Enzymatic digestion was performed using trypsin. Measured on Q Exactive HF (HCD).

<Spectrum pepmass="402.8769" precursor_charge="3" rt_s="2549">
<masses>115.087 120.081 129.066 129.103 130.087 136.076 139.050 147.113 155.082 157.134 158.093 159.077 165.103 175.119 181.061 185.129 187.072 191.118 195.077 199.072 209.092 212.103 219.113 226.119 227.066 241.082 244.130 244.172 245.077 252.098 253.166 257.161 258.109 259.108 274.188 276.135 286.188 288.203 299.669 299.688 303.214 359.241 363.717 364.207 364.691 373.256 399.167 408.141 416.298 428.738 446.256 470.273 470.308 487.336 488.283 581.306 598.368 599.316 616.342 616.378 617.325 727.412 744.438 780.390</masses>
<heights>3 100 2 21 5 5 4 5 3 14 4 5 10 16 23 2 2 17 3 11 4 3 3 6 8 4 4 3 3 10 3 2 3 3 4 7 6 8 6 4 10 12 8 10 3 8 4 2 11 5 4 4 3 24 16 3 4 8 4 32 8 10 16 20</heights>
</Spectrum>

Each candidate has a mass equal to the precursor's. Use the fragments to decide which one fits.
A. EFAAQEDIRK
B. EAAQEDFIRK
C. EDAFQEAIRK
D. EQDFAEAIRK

Choice C, EDAFQEAIRK.

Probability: 99%
Peak labels: 120.081 is imm(F) | 129.103 is y1-H2O | 130.087 is y1-NH3 | 147.113 is y1 | 159.077 is int(DA-CO) | 187.072 is int(DA) | 191.118 is int(AF-CO) | 219.113 is int(AF) | 227.066 is b2-H2O | 244.172 is y4++ | 245.077 is b2 | 258.109 is int(QE) | 276.135 is int(FQ) | 286.188 is y2-NH3 | 299.688 is y5-H2O++ | 303.214 is y2 | 363.717 is y6-H2O++ | 364.207 is y6-NH3++ | 416.298 is y3 | 446.256 is y7++ | 470.273 is int(EAIR) | 470.308 is y4-NH3 | 487.336 is y4 | 598.368 is y5-H2O | 616.378 is y5 | 727.412 is y6-NH3 | 744.438 is y6
Probable second peptide in the scan: ALDKYEDVVR/3 at m/z 403.22, with 175.119 is y1 | 185.129 is b2 | 274.188 is y2 | 373.256 is y3 | 488.283 is y4 | 617.325 is y5 | 780.390 is y6